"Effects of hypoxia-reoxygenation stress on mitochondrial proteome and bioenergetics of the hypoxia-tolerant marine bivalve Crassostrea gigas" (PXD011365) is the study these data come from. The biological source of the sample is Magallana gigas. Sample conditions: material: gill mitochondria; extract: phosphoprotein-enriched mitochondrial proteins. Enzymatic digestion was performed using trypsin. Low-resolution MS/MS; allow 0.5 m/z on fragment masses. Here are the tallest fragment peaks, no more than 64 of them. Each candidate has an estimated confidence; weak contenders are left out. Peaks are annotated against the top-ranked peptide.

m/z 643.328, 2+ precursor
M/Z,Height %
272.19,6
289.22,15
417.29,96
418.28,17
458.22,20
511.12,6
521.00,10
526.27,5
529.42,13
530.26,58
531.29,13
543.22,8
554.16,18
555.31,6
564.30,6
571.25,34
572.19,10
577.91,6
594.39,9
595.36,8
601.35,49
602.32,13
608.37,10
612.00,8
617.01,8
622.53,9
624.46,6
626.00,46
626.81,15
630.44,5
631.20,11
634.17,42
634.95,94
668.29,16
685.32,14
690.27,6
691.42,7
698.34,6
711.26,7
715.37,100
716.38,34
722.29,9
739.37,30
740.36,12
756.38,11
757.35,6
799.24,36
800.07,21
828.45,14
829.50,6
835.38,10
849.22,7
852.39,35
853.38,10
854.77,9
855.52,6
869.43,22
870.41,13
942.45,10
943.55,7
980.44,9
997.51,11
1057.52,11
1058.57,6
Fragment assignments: 289.22 = y2 +NR, 417.29 = y3 +Q, 530.26 = y4 +I, 601.35 = y5 +A, 715.37 = y6 +N, 828.45 = y7 +L, 942.45 = y8 +N, 1057.52 = y9 +D, 529.42 = y9^2, 458.22 = b4, 571.25 = b5 +L, 685.32 = b6 +N, 756.38 = b7 +A, 869.43 = b8 +I, 997.51 = b9 +Q, 272.19 = y2-NH3, 698.34 = y6-NH3, 577.91 = y10-H2O^2, 554.16 = b5-NH3, 668.29 = b6-NH3, 739.37 = b7-NH3, 852.39 = b8-NH3, 980.44 = b9-NH3, 543.22 = a5, 634.17 = p-H2O^2, 418.28 = y3 iso1, 531.29 = y4 iso1, 555.31 = b5-NH3 iso1, 572.19 = b5 iso1, 602.32 = y5 iso1, 716.38 = y6 iso1, 740.36 = b7-NH3 iso1, 757.35 = b7 iso1, 829.50 = y7 iso1, 853.38 = b8-NH3 iso1, 870.41 = b8 iso1, 943.55 = y8 iso1, 1058.57 = y9 iso1
Potential peptides:
#1 IDDNLNAIQNR: confident
Modified residues: none | Monoisotopic mass: 1284.6422 Da | Intensity explained: 68% | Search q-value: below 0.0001 | Residues the ladder does not order: I1-D2, N10-R11